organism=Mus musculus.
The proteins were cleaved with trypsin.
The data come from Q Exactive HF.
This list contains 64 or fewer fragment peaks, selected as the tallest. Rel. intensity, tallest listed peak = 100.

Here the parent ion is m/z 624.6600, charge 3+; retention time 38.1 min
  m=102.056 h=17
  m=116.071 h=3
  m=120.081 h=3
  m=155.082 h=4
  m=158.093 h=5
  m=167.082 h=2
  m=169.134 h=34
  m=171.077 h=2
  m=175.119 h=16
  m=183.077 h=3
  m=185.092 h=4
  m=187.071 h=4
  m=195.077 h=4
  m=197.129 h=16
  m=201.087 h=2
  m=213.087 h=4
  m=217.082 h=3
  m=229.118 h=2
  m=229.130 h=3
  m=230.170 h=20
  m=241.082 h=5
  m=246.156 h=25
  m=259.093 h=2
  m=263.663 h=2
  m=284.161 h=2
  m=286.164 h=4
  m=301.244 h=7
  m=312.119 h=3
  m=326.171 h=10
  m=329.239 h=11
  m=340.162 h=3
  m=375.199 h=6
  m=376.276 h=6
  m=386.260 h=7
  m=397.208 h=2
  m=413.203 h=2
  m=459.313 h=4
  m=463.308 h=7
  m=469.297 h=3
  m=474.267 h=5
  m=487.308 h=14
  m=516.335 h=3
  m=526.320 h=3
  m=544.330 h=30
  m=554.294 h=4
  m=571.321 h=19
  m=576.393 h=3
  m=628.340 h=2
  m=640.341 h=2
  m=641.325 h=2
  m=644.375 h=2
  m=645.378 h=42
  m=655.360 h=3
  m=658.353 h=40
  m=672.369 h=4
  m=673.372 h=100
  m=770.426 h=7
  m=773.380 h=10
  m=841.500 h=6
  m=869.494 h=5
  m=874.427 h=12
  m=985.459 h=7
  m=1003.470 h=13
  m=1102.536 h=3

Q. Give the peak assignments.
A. immonium E at 102.056; y1-NH3 at 158.093; int SP-H2O at 167.082; int PV-CO at 169.134; y1 at 175.119; int EA-H2O at 183.077; int SP at 185.092; int GE at 187.071; int PV at 197.129; int EA at 201.087; int TD at 217.082; int VE at 229.118; y2-NH3 at 229.130; whole tag at 230.170; y2 at 246.156; int SPV at 284.161; y5^2 at 286.164; a1 at 301.244; int EPV at 326.171; b1 at 329.239; y3 at 375.199; b2 at 386.260; int PVEA at 397.208; int SPVE at 413.203; a3 at 459.313; b3-H2O at 469.297; y4 at 474.267; b3 at 487.308; a4 at 516.335; b4-H2O at 526.320; b4 at 544.330; y5-NH3 at 554.294; y5 at 571.321; y6-H2O at 640.341; y6-NH3 at 641.325; a5 at 645.378; b5-H2O at 655.360; y6 at 658.353; b5 at 673.372; b6 at 770.426; y7 at 773.380; a7 at 841.500; b7 at 869.494; y8 at 874.427; y9-H2O at 985.459; y9 at 1003.470; y10 at 1102.536

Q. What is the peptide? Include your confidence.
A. [+229.1629]-VGTGEPVETDSPVEAR
ID confidence: confident, 99%

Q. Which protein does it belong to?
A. Titin (Ttn, A2ASS6), residues 14959 to 14974.